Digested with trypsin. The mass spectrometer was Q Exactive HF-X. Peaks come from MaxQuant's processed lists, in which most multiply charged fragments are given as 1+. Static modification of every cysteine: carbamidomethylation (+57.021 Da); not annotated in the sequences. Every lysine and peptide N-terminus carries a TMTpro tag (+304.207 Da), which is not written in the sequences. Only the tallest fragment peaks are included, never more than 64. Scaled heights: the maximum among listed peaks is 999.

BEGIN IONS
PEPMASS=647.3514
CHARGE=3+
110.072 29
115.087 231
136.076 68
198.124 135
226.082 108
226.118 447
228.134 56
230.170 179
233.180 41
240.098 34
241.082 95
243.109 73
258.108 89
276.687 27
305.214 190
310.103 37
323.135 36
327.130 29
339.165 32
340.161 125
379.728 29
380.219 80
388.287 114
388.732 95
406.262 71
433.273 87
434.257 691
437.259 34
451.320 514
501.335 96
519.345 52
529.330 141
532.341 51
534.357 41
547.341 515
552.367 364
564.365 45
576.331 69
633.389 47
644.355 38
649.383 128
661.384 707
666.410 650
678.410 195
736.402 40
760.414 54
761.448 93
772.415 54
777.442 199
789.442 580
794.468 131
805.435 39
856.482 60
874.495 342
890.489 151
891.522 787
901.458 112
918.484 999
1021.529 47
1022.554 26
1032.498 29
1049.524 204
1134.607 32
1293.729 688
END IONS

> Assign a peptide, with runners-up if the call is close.
ELNQEMPQNTK (near certain)

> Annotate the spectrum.
- int(PQ-CO), 198.124
- int(PQ), 226.118
- int(LN), 228.134
- int(QE-H2O), 240.098
- int(NQ), 243.109
- int(QE), 258.108
- y2^2, 276.687
- cleaved tag, 305.214
- int(PQN), 340.161
- y4-H2O^2, 388.732
- a1, 406.262
- b1, 434.257
- y5-H2O^2, 437.259
- y1, 451.320
- a2, 519.345
- b2-H2O, 529.330
- y2-H2O, 534.357
- b2, 547.341
- y2, 552.367
- a3, 633.389
- b3-NH3, 644.355
- y3-NH3, 649.383
- b3, 661.384
- y3, 666.410
- a4, 761.448
- b4-NH3, 772.415
- y4-NH3, 777.442
- b4, 789.442
- y4, 794.468
- y5-NH3, 874.495
- a5, 890.489
- y5, 891.522
- b5-NH3, 901.458
- b5, 918.484
- a6, 1021.529
- y6, 1022.554
- b6-NH3, 1032.498
- b6, 1049.524